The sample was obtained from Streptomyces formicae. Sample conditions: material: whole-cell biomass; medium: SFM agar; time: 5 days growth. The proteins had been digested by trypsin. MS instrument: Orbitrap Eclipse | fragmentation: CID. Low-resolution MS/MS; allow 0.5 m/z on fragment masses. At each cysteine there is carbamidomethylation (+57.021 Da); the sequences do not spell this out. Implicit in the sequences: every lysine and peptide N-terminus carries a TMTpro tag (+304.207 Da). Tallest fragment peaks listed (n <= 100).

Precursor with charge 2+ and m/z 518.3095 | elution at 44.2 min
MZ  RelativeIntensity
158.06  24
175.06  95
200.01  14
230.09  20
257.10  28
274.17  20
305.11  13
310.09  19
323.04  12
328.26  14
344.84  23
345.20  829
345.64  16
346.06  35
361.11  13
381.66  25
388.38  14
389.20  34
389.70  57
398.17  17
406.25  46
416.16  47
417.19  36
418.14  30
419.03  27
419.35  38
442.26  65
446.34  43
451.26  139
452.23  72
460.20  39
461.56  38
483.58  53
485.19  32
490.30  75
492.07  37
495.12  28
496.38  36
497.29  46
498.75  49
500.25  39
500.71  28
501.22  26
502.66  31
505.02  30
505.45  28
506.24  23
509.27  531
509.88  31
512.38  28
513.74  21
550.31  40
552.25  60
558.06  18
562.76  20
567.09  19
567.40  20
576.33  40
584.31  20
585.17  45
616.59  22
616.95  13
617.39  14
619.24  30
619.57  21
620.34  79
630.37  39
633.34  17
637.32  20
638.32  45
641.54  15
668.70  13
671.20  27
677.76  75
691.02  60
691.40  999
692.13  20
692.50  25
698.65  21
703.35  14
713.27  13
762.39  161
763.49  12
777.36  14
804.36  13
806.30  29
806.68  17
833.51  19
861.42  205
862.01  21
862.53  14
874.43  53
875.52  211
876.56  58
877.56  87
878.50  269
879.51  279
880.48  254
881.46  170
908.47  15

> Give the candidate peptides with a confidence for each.
TVADAVR
Confidence: very strong, 99%
Runners-up: -

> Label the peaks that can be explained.
| m/z | ion |
|---|---|
| 175.06 | y1 |
| 274.17 | y2 |
| 345.20 | y3 |
| 460.20 | y4 |
| 630.37 | y6 |
| 406.25 | b1 |
| 576.33 | b3 |
| 691.40 | b4 |
| 762.39 | b5 |
| 861.42 | b6 |
| 158.06 | y1-NH3 |
| 442.26 | y4-H2O |
| 509.27 | precursor-H2O^2 |
| 763.49 | b5 isotope |